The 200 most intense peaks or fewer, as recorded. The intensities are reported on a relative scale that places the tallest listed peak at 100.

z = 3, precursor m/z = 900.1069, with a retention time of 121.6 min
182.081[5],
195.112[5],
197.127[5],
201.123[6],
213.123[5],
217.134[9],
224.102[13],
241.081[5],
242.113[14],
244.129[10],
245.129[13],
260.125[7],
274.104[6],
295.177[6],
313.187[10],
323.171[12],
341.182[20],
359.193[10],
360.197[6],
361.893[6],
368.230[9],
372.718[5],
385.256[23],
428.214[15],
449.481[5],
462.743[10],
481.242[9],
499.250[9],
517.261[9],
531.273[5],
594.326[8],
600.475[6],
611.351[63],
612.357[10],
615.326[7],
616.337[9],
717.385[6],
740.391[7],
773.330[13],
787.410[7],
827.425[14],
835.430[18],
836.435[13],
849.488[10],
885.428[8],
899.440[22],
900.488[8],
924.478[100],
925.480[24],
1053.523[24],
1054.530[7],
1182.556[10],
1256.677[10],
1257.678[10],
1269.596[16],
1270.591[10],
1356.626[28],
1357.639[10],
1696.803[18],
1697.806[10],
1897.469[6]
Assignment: SAVTSALSGEVPGSVSSEEPSEPEPLR
Assignment confidence: 90%
Also possible: SATVSALSGEVPGSVSSEEPSEPEPLR (5%)
Two adjacent residues could be the other way round.
Modified residues: none | Chemical formula: C113H184N30O46 | Calculated mass: 2697.2981 Da | Precursor error: +0.3 ppm | Cleavages seen: 12 of 26 | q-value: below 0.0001 | Taxon: Chlorobaculum tepidum
Peak annotations under the best match:
ion	m/z
int(VP)	197.127
int(VT)	201.123
int(PGS-H2O)	224.102
int(PGS)	242.113
int(GSV)	244.129
int(TSA)	260.125
int(SGE)	274.104
b4-H2O+	341.182
b4+	359.193
y3-NH3+	368.230
y3+	385.256
b5-H2O+	428.214
y8++	462.743
b6-H2O+	499.250
b6+	517.261
y5-NH3+	594.326
y5+	611.351
y5+ 13C	612.357
y6+	740.391
y7+	827.425
b10-H2O+	885.428
y8+	924.478
y8+ 13C	925.480
y9+	1053.523
y9+ 13C	1054.530
y10+	1182.556
y11+	1269.596
y11+ 13C	1270.591
y12+	1356.626
y12+ 13C	1357.639
y16+	1696.803
y16+ 13C	1697.806

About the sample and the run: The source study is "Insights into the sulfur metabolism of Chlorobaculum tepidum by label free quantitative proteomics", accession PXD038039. Taxonomy: Chlorobaculum tepidum TLS. For digestion, trypsin was used. Fragmentation: HCD.